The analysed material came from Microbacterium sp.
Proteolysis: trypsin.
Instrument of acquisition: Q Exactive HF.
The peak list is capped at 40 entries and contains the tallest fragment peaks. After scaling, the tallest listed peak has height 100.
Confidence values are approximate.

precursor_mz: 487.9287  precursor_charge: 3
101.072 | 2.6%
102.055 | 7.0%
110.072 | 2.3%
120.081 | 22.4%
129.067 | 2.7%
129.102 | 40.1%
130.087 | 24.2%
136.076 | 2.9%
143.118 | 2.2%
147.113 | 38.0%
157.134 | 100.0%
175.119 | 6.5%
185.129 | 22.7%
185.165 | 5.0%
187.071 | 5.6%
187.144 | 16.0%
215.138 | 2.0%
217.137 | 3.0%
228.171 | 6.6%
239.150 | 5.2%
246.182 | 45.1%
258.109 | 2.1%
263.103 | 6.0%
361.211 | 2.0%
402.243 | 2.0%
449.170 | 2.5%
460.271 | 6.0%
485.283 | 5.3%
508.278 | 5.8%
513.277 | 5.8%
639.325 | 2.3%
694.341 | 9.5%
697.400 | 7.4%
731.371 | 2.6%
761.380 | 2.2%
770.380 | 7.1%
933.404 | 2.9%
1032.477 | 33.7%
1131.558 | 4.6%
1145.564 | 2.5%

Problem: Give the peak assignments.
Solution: y1 (147.113), y2 (246.182), y3 (361.211), y4 (508.278), y6 (694.341), y11²⁺ (639.325), b2 (185.129), b6 (697.400), y1-H2O (129.102), y1-NH3 (130.087), y2-H2O (228.171), a2 (157.134), int AG (129.067), int GE (187.071), int EQ (258.109), int FD (263.103), int GEFD (449.170), int VREQ (513.277), Imm-Q (101.072), Imm-E (102.055), Imm-F (120.081)

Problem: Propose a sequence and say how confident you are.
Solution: ALVREQAGEFDVK
Probability correct: 99%

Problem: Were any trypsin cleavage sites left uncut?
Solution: Cleavage was missed after R4, for a total of 1.

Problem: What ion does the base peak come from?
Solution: That peak, m/z 157.134, is a2: the first 2 residues (AL), charge 1+, minus CO.

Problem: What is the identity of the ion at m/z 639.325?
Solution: Ion: y11²⁺. m/z: 639.325. Corresponds to the last 11 residues (VREQAGEFDVK), charge 2+.

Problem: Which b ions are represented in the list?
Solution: b2 and b6.